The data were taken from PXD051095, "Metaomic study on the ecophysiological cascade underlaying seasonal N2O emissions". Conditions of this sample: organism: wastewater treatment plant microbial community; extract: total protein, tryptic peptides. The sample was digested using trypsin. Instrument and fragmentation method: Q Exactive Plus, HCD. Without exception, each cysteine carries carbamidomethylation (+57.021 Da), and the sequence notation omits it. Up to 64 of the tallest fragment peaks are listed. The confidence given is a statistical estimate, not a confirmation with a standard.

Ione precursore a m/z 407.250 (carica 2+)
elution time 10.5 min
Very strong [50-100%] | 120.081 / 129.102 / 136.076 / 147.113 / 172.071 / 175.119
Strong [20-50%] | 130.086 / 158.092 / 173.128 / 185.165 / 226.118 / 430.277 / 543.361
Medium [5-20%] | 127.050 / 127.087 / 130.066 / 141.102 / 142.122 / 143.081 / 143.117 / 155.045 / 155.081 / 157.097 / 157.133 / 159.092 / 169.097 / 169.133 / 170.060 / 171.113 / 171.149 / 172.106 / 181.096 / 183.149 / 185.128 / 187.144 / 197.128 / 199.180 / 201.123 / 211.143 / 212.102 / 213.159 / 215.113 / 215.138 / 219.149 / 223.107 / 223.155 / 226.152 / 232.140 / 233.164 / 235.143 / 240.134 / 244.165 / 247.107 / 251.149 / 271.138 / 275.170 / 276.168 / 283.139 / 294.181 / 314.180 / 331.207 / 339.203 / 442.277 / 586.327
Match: GNVIVVGR
Certainty: tentative, 50%
Other candidates: GNVLVVGR - tentative, 50%
Neutral mass: 812.485 Da
Fragment matches (first sequence): 175.119 is y1 | 232.140 is y2 | 331.207 is y3 | 430.277 is y4 | 543.361 is y5 | 172.071 is b2 | 271.138 is b3 | 158.092 is y1-NH3 | 215.113 is y2-NH3 | 314.180 is y3-NH3 | 155.045 is b2-NH3